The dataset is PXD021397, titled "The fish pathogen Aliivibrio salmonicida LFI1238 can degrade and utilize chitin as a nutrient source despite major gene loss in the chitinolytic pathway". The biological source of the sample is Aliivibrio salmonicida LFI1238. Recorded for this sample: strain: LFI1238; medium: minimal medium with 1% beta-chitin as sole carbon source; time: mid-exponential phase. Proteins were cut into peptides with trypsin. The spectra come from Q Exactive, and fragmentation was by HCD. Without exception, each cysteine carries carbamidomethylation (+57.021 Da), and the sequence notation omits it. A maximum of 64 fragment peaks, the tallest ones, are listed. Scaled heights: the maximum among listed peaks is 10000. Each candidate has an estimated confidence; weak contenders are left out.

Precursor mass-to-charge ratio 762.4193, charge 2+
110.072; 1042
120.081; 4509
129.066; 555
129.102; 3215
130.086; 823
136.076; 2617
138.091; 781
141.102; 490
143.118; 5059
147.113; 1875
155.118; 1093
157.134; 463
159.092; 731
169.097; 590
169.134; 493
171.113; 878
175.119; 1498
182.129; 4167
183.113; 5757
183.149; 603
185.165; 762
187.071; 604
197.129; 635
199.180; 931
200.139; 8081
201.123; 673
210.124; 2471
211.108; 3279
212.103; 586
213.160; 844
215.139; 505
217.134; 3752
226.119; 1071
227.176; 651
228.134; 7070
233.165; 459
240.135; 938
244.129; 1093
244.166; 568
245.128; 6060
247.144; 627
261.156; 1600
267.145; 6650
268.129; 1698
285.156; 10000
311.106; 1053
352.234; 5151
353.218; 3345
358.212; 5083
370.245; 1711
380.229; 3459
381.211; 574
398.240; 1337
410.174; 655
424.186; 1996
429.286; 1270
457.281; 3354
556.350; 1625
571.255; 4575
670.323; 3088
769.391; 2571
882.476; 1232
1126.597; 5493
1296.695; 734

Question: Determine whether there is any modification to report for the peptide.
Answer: Yes; dioxidation on M11.

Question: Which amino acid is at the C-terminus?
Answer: K (lysine).

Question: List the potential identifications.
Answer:
#1 QVGIPFIVVFM(diox)NK - 0.90

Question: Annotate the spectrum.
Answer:
120.081  Imm-F
129.102  y1-H2O
130.086  y1-NH3
143.118  GI-CO internal
147.113  y1
171.113  GI internal
185.165  IV-CO internal
200.139  a2
210.124  b2-H2O
211.108  b2-NH3
213.160  IV internal
217.134  PF-CO internal
228.134  b2
244.129  y2-NH3
245.128  PF internal
247.144  VF internal
261.156  y2
267.145  b3-H2O
268.129  b3-NH3
285.156  b3
311.106  FM(diox) internal
358.212  IPF internal
370.245  a4
380.229  b4-H2O
381.211  b4-NH3
398.240  b4
410.174  VFM(diox) internal
424.186  y3
457.281  PFIV internal
556.350  PFIVV internal
571.255  y4
670.323  y5
769.391  y6
882.476  y7
1126.597  y9
1296.695  y11

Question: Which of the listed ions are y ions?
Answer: y1, y2, y3, y4, y5, y6, y7, y9 and y11.